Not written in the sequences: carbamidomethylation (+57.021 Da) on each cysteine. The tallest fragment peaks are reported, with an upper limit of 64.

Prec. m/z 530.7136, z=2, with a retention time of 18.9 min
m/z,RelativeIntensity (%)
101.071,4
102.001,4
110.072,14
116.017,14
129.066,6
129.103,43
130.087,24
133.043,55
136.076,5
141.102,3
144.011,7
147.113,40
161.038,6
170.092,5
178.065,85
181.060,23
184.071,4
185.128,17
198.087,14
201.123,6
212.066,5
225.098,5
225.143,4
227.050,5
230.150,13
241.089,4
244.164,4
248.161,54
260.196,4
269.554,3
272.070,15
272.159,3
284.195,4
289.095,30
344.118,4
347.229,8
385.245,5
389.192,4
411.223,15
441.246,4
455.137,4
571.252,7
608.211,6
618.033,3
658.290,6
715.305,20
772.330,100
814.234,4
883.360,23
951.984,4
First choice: CQGGSCYTK
Match confidence: confident
Modifications: only the fixed ones | Calculated monoisotopic mass: 1059.4114 Da | Error: +1.2 ppm | Explained intensity: 61% | Protein: Calcium-activated chloride channel regulator 1 (CLCA1, A8K7I4) | Stretches of unproven order: C1-Q2
Fragment assignments: {"147.113": "y1 +K", "248.161": "y2 +T", "411.223": "y3 +Y", "571.252": "y4 +C", "658.290": "y5 +S", "715.305": "y6 +G", "772.330": "y7 +G", "289.095": "b2 +CQ", "129.103": "y1-H2O", "130.087": "y1-NH3", "230.150": "y2-H2O", "883.360": "y8-NH3", "272.070": "b2-NH3", "133.043": "a1", "101.071": "imm. Q", "136.076": "imm. Y"}

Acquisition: Source species: Homo sapiens. Conditions of this sample: material: colorectal tissue, microdissected cells (FFPE); clinical group: adenoma. Proteolysis: trypsin. Dissociation method: HCD.